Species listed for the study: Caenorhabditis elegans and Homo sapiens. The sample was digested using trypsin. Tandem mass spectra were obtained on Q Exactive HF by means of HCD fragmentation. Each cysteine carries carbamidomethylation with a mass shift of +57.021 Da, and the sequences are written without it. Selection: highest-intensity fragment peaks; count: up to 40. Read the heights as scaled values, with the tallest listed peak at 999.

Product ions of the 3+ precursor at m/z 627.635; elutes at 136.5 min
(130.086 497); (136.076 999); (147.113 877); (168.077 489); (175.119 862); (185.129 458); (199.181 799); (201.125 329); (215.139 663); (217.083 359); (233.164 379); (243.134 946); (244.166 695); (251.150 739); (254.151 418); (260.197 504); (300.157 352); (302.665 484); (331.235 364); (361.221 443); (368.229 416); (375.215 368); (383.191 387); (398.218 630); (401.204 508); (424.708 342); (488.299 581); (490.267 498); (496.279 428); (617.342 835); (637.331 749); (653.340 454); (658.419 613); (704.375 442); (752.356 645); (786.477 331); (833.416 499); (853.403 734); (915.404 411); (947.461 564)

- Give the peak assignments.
  175.119 (y1); 251.150 (b2); 361.221 (y3); 398.218 (b3); 490.267 (y4); 637.331 (y5); 752.356 (y6); 853.403 (y7); 915.404 (b7)

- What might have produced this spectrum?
  1) LHFIECDLTDFESVR	99%